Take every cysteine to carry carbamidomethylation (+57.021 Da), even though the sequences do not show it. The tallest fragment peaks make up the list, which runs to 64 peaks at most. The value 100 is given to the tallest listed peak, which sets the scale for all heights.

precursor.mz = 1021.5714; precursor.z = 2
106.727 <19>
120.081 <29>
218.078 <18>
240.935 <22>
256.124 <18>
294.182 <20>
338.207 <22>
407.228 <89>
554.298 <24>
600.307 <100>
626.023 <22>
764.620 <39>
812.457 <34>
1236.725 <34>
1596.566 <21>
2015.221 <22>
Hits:
1. (pyro)-QIISFFSPLTILVGPNGAGK 60%
2. something else 40%
Ion assignments:
600.307: y7
812.457: y9
1236.725: y13
338.207: b3
407.228: b4-H2O
554.298: b5-H2O
120.081: F immonium

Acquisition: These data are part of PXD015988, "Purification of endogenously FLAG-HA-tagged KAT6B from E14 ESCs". Taxonomy: Mus musculus. Sample details: strain: E14 embryonic stem cells; material: nuclear extract; genotype: endogenous N-terminal FLAG-HA-tagged Kat6b; treatment: FLAG affinity purification, bait KAT6B; extract: anti-FLAG pull-down eluate, in-gel trypsin digest. The digestion used trypsin. Spectra were acquired by HCD fragmentation; the instrument was Orbitrap Fusion Lumos.